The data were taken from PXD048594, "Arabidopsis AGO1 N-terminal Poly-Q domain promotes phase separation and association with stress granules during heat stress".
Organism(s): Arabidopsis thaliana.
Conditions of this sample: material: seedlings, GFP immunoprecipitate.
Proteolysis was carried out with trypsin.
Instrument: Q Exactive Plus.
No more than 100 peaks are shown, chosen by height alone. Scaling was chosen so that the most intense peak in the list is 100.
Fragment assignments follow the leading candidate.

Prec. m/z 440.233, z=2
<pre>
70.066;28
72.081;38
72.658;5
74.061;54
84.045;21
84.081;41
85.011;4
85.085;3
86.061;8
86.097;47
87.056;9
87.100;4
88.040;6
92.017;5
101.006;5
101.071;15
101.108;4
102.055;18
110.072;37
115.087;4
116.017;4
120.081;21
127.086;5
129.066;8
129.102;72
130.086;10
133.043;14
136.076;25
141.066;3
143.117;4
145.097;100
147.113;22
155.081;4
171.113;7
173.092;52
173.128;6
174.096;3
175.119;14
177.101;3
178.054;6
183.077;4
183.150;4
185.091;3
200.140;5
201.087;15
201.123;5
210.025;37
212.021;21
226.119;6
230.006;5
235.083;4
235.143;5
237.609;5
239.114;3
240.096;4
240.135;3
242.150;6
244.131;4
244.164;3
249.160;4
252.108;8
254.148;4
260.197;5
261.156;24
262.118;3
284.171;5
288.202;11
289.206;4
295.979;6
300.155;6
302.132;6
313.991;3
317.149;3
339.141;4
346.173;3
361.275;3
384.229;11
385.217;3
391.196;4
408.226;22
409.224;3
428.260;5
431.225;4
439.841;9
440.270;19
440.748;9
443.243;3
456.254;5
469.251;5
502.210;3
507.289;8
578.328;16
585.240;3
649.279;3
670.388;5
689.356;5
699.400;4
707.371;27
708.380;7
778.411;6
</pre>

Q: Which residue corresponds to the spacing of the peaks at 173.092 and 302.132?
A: The residue matching the gap of 129.040 is glutamate (E), residue mass 129.043.

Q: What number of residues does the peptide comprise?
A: 8 residues.

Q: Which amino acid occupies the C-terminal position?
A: K, that is, lysine.

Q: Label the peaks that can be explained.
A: 72.081 Imm-V, 74.061 a1, 84.045 Imm-E-H2O, 84.081 Imm-K-NH3, 85.085 Imm-K-NH3 isotope, 87.056 Imm-N, 101.108 Imm-K, 102.055 Imm-E, 120.081 Imm-F, 129.102 y1-H2O, 130.086 y1-NH3, 145.097 a2, 147.113 y1, 155.081 b2-H2O, 173.092 b2, 174.096 b2 isotope, 244.131 y2-NH3, 254.148 y4++, 261.156 y2, 300.155 EAV internal, 302.132 b3, 391.196 y3-NH3, 408.226 y3, 431.225 prec-H2O++, 507.289 y4, 578.328 y5, 689.356 y6-H2O, 707.371 y6, 708.380 y6 isotope, 778.411 y7

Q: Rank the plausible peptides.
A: TAEAVFNK (near certain)

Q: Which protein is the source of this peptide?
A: Pentatricopeptide repeat-containing protein At1g15480, mitochondrial (At1g15480, Q9XI21), residues 245 to 252 (shared; other genes: 2).

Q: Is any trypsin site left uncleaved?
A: Missed cleavages: none.

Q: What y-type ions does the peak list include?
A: y1, y2, y3, y4, y5, y6 and y7.